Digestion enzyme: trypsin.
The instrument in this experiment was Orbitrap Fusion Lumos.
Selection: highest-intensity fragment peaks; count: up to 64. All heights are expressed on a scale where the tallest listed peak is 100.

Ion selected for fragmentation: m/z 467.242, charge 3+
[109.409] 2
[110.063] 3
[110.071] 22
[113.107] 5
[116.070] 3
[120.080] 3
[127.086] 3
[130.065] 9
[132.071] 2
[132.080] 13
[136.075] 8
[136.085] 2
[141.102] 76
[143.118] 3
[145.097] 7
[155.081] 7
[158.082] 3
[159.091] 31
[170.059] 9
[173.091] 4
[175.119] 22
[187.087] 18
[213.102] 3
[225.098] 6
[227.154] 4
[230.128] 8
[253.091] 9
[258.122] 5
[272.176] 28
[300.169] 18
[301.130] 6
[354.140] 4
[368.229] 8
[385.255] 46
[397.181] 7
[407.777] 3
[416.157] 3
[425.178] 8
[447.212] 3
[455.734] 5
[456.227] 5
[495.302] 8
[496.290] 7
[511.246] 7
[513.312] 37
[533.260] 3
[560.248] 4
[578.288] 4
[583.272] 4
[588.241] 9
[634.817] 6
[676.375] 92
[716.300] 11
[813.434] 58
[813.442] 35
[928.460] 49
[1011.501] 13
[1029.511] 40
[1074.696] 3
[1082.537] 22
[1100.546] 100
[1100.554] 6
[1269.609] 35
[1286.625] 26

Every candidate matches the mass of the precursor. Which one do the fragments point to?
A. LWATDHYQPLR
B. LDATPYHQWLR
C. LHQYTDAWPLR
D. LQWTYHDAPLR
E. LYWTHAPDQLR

A, that is, LWATDHYQPLR. A count of matched b and y ions gives 10 for A, 3 for B, 3 for C, 3 for D and 2 for E.

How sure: 99%
Marked peaks: y1 (175.12) | y3 (385.26) | y4 (513.31) | y5 (676.38) | y6 (813.43) | y7 (928.46) | y8 (1029.51) | y9 (1100.55) | y10 (1286.63) | b2 (300.17) | y3-NH3 (368.23) | y4-H2O (495.30) | y4-NH3 (496.29) | y8-H2O (1011.50) | y9-H2O (1082.54) | y10-NH3 (1269.61) | y10-H2O 2+ (634.82) | a2 (272.18) | int AT-CO (145.10) | int AT-H2O (155.08) | int AT (173.09) | int DH-CO (225.10) | int WA-CO (230.13) | int DH (253.09) | int WA (258.12) | int HY (301.13) | int TDH (354.14) | int DHY (416.16) | int ATDH (425.18) | immonium H (110.07) | immonium Y (136.08) | immonium W (159.09)